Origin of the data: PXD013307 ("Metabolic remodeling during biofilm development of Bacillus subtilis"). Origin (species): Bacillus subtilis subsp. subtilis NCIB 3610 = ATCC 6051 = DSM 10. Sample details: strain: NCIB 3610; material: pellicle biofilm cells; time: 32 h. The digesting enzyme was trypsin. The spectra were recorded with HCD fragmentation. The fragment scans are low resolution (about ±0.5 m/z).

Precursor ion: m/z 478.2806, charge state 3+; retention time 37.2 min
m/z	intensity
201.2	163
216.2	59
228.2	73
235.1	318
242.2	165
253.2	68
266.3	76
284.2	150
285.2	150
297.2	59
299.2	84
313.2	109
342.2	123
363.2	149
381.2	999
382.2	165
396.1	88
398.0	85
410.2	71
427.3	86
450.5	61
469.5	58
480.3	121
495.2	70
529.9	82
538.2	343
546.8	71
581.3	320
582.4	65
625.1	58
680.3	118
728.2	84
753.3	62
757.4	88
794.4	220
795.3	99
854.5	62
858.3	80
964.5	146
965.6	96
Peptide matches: {"ALGVQGINVTVPHK": 0.99}
Mods: none | Molecular formula: C64H109N19O18 | Calculated monoisotopic mass: 1431.8198 Da | Share of listed intensity explained: 63% | Bond coverage: 10 of 13 | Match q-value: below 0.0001 | Protein match: Shikimate dehydrogenase (NADP(+)) (aroE, P54374) | Position in protein: 53-66 | Species: Bacillus subtilis | Residues the ladder does not order: A1-L2, G6-I7, H13-K14
Peak assignments: 235.1 = b(5)^2+, 242.2 = b(3), 284.2 = y(2), 313.2 = a(4), 363.2 = y(3)-H2O, 381.2 = y(3), 382.2 = y(3) 13C, 398.0 = y(7)^2+ or y(11)^3+, 480.3 = y(4), 546.8 = y(10)^2+, 581.3 = y(5), 582.4 = y(5) 13C, 625.1 = y(12)^2+, 680.3 = y(6), 753.3 = b(8), 794.4 = y(7), 795.3 = y(7) 13C, 964.5 = y(9), 965.6 = y(9) 13C